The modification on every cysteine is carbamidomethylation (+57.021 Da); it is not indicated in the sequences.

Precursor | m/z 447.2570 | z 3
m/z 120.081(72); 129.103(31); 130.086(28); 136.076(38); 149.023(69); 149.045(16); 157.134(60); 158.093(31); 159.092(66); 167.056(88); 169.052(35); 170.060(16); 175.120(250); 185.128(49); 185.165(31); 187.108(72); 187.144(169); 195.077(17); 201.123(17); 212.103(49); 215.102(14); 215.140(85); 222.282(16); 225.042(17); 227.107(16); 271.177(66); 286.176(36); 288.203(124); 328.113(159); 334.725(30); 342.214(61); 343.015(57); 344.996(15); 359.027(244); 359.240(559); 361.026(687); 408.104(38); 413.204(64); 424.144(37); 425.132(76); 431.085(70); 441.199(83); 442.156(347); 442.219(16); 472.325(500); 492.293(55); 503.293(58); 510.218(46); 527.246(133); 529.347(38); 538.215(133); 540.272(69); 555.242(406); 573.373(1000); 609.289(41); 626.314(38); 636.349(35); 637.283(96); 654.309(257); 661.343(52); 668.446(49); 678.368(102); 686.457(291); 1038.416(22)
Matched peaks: y1 (175.120), y2 (288.203), y3 (359.240), y4 (472.325), y5 (573.373), y6 (686.457), b2 (212.103), b4 (442.156), b5 (555.242), b6 (654.309), y1-NH3 (158.093), y2-NH3 (271.177), y3-NH3 (342.214), y6-H2O (668.446), y6-H2O^2 (334.725), b2-NH3 (195.077), b4-H2O (424.144), b4-NH3 (425.132), b5-NH3 (538.215), b6-NH3 (637.283), a5 (527.246), a6 (626.314), LA-CO internal (157.134), LA internal (185.128), IT-CO internal (187.144), IT internal (215.140), TLA internal (286.176), PDD internal (328.113), PDDI internal (441.199)
Possible peptides: {"NPDDIVITLAIR": "high"}
Modified residues: none
Monoisotopic mass: 1338.7507 Da
Mass error: -1.2 ppm
Share of listed intensity explained: 69%
Bonds covered: 9 of 11
From protein: 3-ketoacyl-CoA thiolase (SMACR_07268, A0A8S8ZS70)
Taxon: Sordaria macrospora
Neutral mass: 1338.749 Da

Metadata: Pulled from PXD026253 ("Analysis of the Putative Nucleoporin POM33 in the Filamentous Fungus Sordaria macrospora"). The sample comes from Sordaria macrospora. Mycelium grown 3 d in liquid BMM; anti-TagRFP-T immunoprecipitation on Protein G Dynabeads; SDS-PAGE, lanes cut into 4 pieces, tryptic in-gel digestion, C18 StageTips; nanoLC C18 94 min gradient, Q Exactive HF, top10 HCD DDA; MaxQuant LFQ. The sample: material: mycelium; medium: biomalt maize medium (BMM), liquid; time: 3 days growth; extract: anti-TagRFP-T pulldown, in-gel tryptic digest. enzyme=trypsin. MS used: Q Exactive HF. Fragment m/z values are singly charged equivalents where a charge could be assigned, and as recorded otherwise.